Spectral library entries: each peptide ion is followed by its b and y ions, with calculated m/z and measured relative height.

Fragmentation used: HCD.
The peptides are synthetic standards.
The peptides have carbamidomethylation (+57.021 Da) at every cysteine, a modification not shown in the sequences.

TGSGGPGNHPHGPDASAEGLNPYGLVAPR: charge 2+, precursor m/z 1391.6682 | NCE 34
272.172,20% <y2>
343.209,25% <y3>
442.277,11% <y4>
612.383,20% <y6>
765.327,100% <b9>
862.380,14% <b10>
872.499,33% <y8>
960.982,14% <y19++>
999.439,38% <b11>
1056.461,15% <b12>
1156.647,21% <y11>
1268.540,12% <b14>
1285.690,14% <y12>
1514.796,29% <y15>
1783.897,27% <y18>

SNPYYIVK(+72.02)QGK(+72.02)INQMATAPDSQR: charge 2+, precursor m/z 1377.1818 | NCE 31
175.119,14% <y1>
202.082,8% <b2>
299.135,9% <b3>
303.178,3% <y2>
390.210,26% <y3>
462.198,16% <b4>
505.237,5% <y4>
602.289,100% <y5>
625.262,24% <b5>
673.326,39% <y6>
738.346,21% <b6>
766.380,1% <y13++>
774.374,29% <y7>
837.414,16% <b7>
845.411,28% <y8>
889.460,1% <b14++>
976.452,15% <y9>
1037.530,9% <b8>
1104.510,9% <y10>
1146.586,1% <y19++>
1165.589,5% <b9>
1218.553,32% <y11>
1222.610,4% <b10>
1276.644,1% <y21++>
1331.637,16% <y12>
1333.666,2% <y22++>
1422.726,3% <b11>
1531.753,6% <y13>
1535.810,1% <b12>
1588.775,26% <y14>
1649.853,1% <b13>
1716.833,9% <y15>
1777.912,1% <b14>
1908.952,1% <b15>
1916.949,10% <y16>

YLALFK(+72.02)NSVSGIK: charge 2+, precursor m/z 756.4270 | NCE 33
147.113,23% <y1>
260.197,4% <y2>
277.155,100% <b2>
317.218,11% <y3>
348.192,72% <b3>
404.250,27% <y4>
461.276,5% <b4>
503.319,7% <y5>
526.293,11% <y9++>
582.835,4% <y10++>
590.351,18% <y6>
704.394,40% <y7>
904.510,53% <y8>
1051.578,82% <y9>
1164.662,38% <y10>
1235.699,54% <y11>

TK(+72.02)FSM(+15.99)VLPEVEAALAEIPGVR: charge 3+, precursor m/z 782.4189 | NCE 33
175.119,30% <y1>
271.176,3% <y5++>
302.171,17% <b2>
331.209,3% <y3>
391.691,3% <b6++>
428.262,76% <y4>
448.233,6% <b7++>
449.239,8% <b3>
496.760,2% <b8++>
536.271,4% <b4>
541.346,48% <y5>
561.281,13% <b9++>
610.815,14% <b10++>
670.388,59% <y6>
675.336,12% <b11++>
683.307,10% <b5>
710.855,4% <b12++>
741.425,100% <y7>
746.374,5% <b13++>
782.375,32% <b6>
782.441,3% <y15++>
854.509,57% <y8>
895.459,74% <b7>
925.547,37% <y9>
992.512,2% <b8>
996.584,25% <y10>
1121.555,17% <b9>
1125.626,21% <y11>
1220.623,8% <b10>
1224.695,8% <y12>
1349.666,3% <b11>
1450.790,16% <y14>

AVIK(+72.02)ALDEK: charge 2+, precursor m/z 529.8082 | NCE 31
147.113,47% <y1>
171.113,100% <b2>
276.155,54% <y2>
388.213,11% <y6++>
391.182,32% <y3>
444.755,54% <y7++>
484.313,7% <b4>
504.266,22% <y4>
555.350,11% <b5>
575.304,86% <y5>
775.420,97% <y6>
783.461,1% <b7>
888.504,85% <y7>
912.504,1% <b8>
987.572,1% <y8>

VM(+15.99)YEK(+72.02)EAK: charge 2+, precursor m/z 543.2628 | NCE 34
147.113,16% <y1>
218.150,17% <y2>
247.111,18% <b2>
347.193,8% <y3>
410.174,2% <b3>
493.729,7% <y7++>
539.217,1% <b4>
547.309,26% <y4>
676.351,21% <y5>
839.415,100% <y6>
986.450,18% <y7>

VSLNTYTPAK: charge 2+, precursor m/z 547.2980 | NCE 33
147.113,17% <y1>
187.108,3% <b2>
218.150,2% <y2>
300.192,10% <b3>
315.203,8% <y3>
416.250,2% <y4>
515.282,4% <b5>
907.488,3% <y8>
994.520,100% <y9>

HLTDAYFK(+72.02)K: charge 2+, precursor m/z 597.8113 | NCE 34
147.113,27% <y1>
251.150,100% <b2>
347.229,69% <y2>
352.198,7% <b3>
467.225,12% <b4>
494.297,34% <y3>
529.282,1% <y8++>
538.262,19% <b5>
657.361,11% <y4>
701.325,27% <b6>
728.398,21% <y5>
843.425,11% <y6>
848.394,21% <b7>
944.472,65% <y7>
1048.510,5% <b8>
1057.556,29% <y8>

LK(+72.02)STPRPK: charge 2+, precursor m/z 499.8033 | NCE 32
147.113,6% <y1>
244.166,17% <y2>
300.174,1% <b5++>
314.207,43% <b2>
378.224,1% <b6++>
400.267,2% <y3>
401.239,7% <b3>
426.751,1% <b7++>
443.261,26% <y7++>
497.319,23% <y4>
502.287,1% <b4>
598.367,10% <y5>
685.399,100% <y6>
755.441,1% <b6>
885.515,13% <y7>

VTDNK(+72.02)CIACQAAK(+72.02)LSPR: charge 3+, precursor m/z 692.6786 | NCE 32
175.119,100% <y1>
201.123,5% <b2>
272.172,8% <y2>
359.204,23% <y3>
372.224,4% <y6++>
472.288,16% <y4>
551.787,2% <y9++>
630.309,5% <b5>
672.404,16% <y5>
743.441,22% <y6>
814.478,14% <y7>
942.537,4% <y8>
1446.719,2% <y12>